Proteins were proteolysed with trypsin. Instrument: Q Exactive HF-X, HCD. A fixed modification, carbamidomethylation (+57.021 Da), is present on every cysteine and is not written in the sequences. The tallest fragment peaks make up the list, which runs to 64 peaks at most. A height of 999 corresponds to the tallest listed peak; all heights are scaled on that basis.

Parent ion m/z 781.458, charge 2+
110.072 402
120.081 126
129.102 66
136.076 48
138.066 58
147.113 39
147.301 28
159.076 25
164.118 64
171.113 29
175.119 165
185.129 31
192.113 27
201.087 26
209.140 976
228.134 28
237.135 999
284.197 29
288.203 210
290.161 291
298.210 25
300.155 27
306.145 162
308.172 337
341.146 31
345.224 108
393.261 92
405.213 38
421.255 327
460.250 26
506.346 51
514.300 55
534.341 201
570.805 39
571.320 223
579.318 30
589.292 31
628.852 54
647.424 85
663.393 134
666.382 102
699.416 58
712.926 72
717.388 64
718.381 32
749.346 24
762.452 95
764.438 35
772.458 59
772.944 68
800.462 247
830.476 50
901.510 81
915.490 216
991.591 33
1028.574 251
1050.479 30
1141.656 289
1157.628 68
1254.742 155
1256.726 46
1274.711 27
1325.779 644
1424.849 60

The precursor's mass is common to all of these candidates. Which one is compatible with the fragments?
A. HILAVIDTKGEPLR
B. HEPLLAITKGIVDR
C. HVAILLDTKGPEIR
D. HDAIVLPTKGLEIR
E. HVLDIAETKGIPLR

Select C (HVAILLDTKGPEIR). Matched b and y ions per candidate: 15 for A, 3 for B, 22 for C, 5 for D and 8 for E.

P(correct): 0.99
Peak identities:
b2: 237.14
a2: 209.14
y12: 1325.78
imm. H: 110.07
b3: 308.17
b4: 421.26
b3-H2O: 290.16
y10: 1141.66
y9: 1028.57
y7: 800.46
y5: 571.32
y8: 915.49
y2: 288.20
b5: 534.34
y1: 175.12
y11: 1254.74
y12++: 663.39
b7: 762.45
a4: 393.26
b6: 647.42
y13++: 712.93
prec-NH3++: 772.94
y13: 1424.85
prec-H2O++: 772.46
y6: 699.42
y4: 514.30
b12-H2O++: 628.85
a5: 506.35
b9: 991.59
internal AI: 185.13
internal VAI: 284.20
internal VA: 171.11
b12: 1274.71
internal AIL: 298.21